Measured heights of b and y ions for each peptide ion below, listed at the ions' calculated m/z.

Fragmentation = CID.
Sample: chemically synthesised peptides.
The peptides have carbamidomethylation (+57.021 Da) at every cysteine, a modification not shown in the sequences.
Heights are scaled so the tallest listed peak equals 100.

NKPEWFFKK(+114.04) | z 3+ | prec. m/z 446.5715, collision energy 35
235.124|3 b4++
243.145|7 b2
261.156|15 y1
268.663|3 y3++
328.164|9 b5++
340.198|2 b3
342.197|17 y4++
389.251|14 y2
401.698|26 b6++
435.237|44 y5++
469.241|13 b4
475.232|5 b7++
499.758|1 y6++
536.319|46 y3
539.279|7 b8++
548.285|31 y7++
612.332|100 y8++
655.320|17 b5
683.388|14 y4
802.388|3 b6
869.467|2 y5

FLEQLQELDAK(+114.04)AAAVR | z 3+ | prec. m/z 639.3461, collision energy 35
244.153|5 y5++
261.160|23 b2
274.187|6 y2
345.224|20 y3
365.222|15 y6++
390.202|8 b3
400.741|20 y7++
416.262|31 y4
458.254|28 y8++
487.299|59 y5
514.796|16 y9++
518.261|9 b4
579.317|14 y10++
631.345|8 b5
643.347|2 y11++
699.889|22 y12++
715.370|7 b11++
729.437|13 y6
750.888|2 b12++
759.404|17 b6
763.918|24 y13++
786.407|2 b13++
800.474|15 y7
821.925|5 b14++
828.439|100 y14++
871.460|7 b15++
884.981|19 y15++
888.446|11 b7
915.501|12 y8
1001.530|12 b8
1028.585|5 y9
1116.557|9 b9
1157.627|3 y10
1187.594|5 b10
1285.686|1 y11

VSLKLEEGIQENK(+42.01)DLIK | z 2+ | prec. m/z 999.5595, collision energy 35
373.281|11 y3
428.287|8 b4
488.308|8 y4
541.371|22 b5
571.824|1 y9++
658.413|13 y5
664.856|2 y11++
670.413|33 b6
670.856|13 b12++
729.378|2 y12++
755.909|6 b13++
772.456|28 y6
785.920|1 y13++
799.456|52 b7
813.423|11 b14++
849.967|37 y14++
856.477|9 b8
869.965|7 b15++
901.499|32 y7
906.509|33 y15++
926.507|14 b16++
950.025|5 y16++
969.562|43 b9
1029.557|43 y8
1097.620|17 b10
1142.642|16 y9
1199.663|100 y10
1226.663|14 b11
1328.706|49 y11
1340.706|7 b12
1457.748|47 y12
1510.811|6 b13
1570.832|39 y13
1625.838|18 b14
1698.927|2 y14
1738.922|7 b15
1852.006|4 b16

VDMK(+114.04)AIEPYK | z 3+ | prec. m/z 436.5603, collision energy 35
147.113|7 y1
204.118|5 y3++
215.103|19 b2
268.639|3 y4++
294.644|36 b4++
310.176|2 y2
325.181|37 y5++
330.163|21 b5++
346.143|8 b3
360.700|12 y6++
386.705|54 b6++
407.229|98 y3
451.226|20 b7++
481.769|14 y7++
499.752|2 b8++
536.271|100 y4
547.289|50 y8++
581.284|2 b9++
588.281|13 b4
604.803|20 y9++
649.356|35 y5
659.318|36 b5
720.393|26 y6
772.402|9 b6
901.445|2 b7

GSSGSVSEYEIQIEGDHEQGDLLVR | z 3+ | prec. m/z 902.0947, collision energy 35
376.146|1 b5
475.215|3 b6
500.355|4 y4
533.786|2 y9++
562.247|1 b7
619.810|6 y11++
684.331|5 y12++
691.289|2 b8
740.873|3 y13++
800.462|3 y7
804.902|8 y14++
854.353|16 b9
861.444|11 y15++
925.966|14 y16++
929.505|1 y8
983.395|2 b10
1007.497|29 y17++
1072.019|22 y18++
1096.479|2 b11
1102.964|2 b21++
1115.535|100 y19++
1165.069|23 y20++
1208.585|9 y21++
1224.538|1 b12
1237.096|7 y22++
1238.612|4 y11
1280.612|3 y23++

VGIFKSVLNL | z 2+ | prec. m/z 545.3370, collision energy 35
246.145|35 y2
270.181|20 b3
337.216|1 y6++
359.229|20 y3
366.226|1 b7++
410.750|5 y7++
417.250|34 b4
422.768|16 b8++
458.297|8 y4
467.292|78 y8++
479.790|98 b9++
495.803|6 y9++
632.377|9 b6
673.424|23 y6
731.445|29 b7
820.493|60 y7
844.529|100 b8
933.577|10 y8
958.572|27 b9
990.598|7 y9

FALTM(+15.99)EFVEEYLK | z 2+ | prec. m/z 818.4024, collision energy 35
260.197|5 y2
332.197|7 b3
423.260|18 y3
433.245|6 b4
552.303|28 y4
580.280|10 b5
602.284|11 y9++
652.808|26 y10++
681.345|43 y5
709.323|100 b6
744.868|6 y12++
780.414|34 y6
856.391|7 b7
927.482|37 y7
955.459|19 b8
1056.525|41 y8
1084.502|12 b9
1203.560|40 y9
1213.545|11 b10
1304.608|39 y10
1376.608|8 b11
1417.692|9 y11
1489.692|11 b12